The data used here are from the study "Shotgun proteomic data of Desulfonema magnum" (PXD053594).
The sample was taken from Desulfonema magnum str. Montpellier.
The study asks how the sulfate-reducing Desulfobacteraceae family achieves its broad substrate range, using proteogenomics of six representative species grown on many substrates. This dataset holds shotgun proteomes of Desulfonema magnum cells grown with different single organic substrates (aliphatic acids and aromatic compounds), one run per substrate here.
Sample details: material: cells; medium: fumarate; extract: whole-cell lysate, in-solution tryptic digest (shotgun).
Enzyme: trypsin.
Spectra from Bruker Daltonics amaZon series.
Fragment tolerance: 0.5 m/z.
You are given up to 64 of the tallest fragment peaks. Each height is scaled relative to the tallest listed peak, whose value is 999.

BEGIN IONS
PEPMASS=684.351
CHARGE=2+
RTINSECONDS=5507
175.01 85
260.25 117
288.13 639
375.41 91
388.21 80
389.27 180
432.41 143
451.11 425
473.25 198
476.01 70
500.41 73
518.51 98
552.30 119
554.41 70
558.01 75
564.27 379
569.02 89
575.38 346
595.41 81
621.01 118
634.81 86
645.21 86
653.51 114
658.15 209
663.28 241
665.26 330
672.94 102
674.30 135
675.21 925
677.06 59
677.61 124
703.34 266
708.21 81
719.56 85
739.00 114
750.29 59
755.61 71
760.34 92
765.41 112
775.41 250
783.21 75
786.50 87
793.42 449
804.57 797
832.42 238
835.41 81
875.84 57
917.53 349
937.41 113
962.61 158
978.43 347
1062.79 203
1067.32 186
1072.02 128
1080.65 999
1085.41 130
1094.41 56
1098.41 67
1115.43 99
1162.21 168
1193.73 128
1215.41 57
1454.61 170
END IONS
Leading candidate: TWYITQGETLR, almost certain, 99%
Monoisotopic mass: 1366.6881 Da
Backbone bonds with an ion: 8 of 10
From protein: Cadherin domain-containing protein, DUF4347 (dnm_038860, A0A975BLU0)
Species: Desulfonema magnum
Observed mass: 1366.687 Da
Termini: one end was not made by the enzyme
Ion assignments:
* 175.01 = y1 +R
* 389.27 = y3 +TL
* 518.51 = y4 +E
* 575.38 = y5 +G
* 703.34 = y6 +Q
* 804.57 = y7 +T
* 917.53 = y8 +I
* 1080.65 = y9 +Y
* 451.11 = b3 +TWY
* 564.27 = b4 +I
* 665.26 = b5 +T
* 793.42 = b6 +Q
* 1193.73 = b10
* 500.41 = y4-H2O
* 786.50 = y7-H2O
* 775.41 = b6-H2O
* 832.42 = b7-H2O
* 260.25 = a2
* 765.41 = a6
* 288.13 = b2 or y2
* 675.21 = p-H2O 2+